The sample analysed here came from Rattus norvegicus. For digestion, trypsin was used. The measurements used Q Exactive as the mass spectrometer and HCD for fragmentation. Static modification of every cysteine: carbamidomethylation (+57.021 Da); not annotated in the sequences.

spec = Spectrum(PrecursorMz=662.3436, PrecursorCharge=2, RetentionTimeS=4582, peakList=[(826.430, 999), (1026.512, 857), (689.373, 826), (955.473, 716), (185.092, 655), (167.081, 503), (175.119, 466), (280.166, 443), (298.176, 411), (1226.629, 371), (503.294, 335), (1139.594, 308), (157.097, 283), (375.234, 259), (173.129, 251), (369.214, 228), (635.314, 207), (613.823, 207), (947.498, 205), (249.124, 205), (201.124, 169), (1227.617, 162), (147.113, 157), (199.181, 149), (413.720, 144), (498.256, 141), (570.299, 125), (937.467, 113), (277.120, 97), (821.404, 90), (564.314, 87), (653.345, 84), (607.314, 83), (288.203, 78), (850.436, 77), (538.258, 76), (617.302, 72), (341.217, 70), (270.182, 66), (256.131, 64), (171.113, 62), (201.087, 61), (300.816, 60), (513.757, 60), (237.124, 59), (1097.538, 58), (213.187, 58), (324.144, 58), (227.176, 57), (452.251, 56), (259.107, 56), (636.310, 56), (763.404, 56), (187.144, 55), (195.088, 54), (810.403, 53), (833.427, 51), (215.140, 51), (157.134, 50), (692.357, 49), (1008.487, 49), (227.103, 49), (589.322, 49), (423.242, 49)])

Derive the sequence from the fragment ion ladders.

Precursor m/z 662.3436 at 2+ works out to 1322.673 Da neutral mass.

From the C-terminus, the y series, with water plus one proton (19.018) as its origin:
y1 175.119: +156.101 = R
y2 288.203: +113.084 = L/I
y3 375.234: +87.031 = S
y4 503.294: +128.060 = Q
y5 689.373: +186.079 = W
y6 826.430: +137.057 = H
y7 955.473: +129.043 = E
y8 1026.512: +71.039 = A
y9 1139.594: +113.082 = L/I
y10 1226.629: +87.035 = S
The whole peptide (MH+) lies 97.05 above the last y ion, matching P

b series (read from the N-terminus; start 1.007, a proton):
b2 185.092: +184.085 = tentatively P + S, order unknown
b3 298.176: +113.084 = L/I
b4 369.214: +71.038 = A
b5 498.256: +129.042 = E
b6 635.314: +137.058 = H

With a calculated mass of 1322.673 Da, PSLAEHWQSIR is the matched peptide. The masses do not tell L from I, so that choice is not read from the ladders.

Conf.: 99%
Assigned peaks: 157.097 -> a2, 167.081 -> b2-H2O, 173.129 -> internal SL-CO, 175.119 -> y1, 185.092 -> b2, 201.087 -> internal AE, 201.124 -> internal SL, 270.182 -> a3, 280.166 -> b3-H2O, 288.203 -> y2, 298.176 -> b3, 324.144 -> internal HW, 341.217 -> a4, 369.214 -> b4, 375.234 -> y3, 413.720 -> y6++, 498.256 -> b5, 503.294 -> y4, 513.757 -> y8++, 570.299 -> y9++, 613.823 -> y10++, 617.302 -> b6-H2O, 635.314 -> b6, 653.345 -> prec-H2O++, 689.373 -> y5, 826.430 -> y6, 937.467 -> y7-H2O, 955.473 -> y7, 1026.512 -> y8, 1139.594 -> y9, 1226.629 -> y10